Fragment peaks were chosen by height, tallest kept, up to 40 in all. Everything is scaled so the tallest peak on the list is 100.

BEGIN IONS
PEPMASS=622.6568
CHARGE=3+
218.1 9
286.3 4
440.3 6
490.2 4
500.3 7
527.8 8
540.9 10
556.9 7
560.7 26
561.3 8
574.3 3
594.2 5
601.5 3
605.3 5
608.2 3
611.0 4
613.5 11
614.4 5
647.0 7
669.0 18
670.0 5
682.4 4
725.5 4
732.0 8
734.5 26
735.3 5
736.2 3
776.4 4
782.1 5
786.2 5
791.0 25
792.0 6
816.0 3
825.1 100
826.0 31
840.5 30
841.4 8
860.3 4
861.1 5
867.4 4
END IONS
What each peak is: y2 +AK 218.1; y6 574.3; y11²⁺ 556.9; y13²⁺ +SH 669.0; y14²⁺ +M 734.5; y15²⁺ +L 791.0; y15³⁺ 527.8; y16²⁺ +V 840.5; y16³⁺ 560.7; b3 +SVV 286.3; b8 867.4; b10²⁺ +GR 540.9; b12²⁺ +PD 647.0; b16²⁺ 825.1
Candidate peptides:
1. SVVLMSHLGRPDGSPN(deam)AK (high)
Mods: deamidation on N16
Monoisotopic mass: 1864.9465 Da
Precursor error: +1.1 ppm
Explained intensity: 63%
Bond coverage: 9 of 17
Source protein: Phosphoglycerate kinase (BEMITA_LOCUS3246, A0A7S5HFZ0)
Residues: 56-73
Species: Bemisia tabaci
Neutral mass: 1864.949 Da
Order not fixed by the main ion series: S1-V2, S6-H7, G9-R10, P11-D12, G13-N16, A17-K18

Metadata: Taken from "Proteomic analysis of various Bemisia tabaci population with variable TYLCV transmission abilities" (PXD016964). Origin (species): Bemisia tabaci. Proteolytic enzyme: trypsin. Mass spectrometer used: LTQ Orbitrap Velos. Fragment tolerance: 0.5 m/z.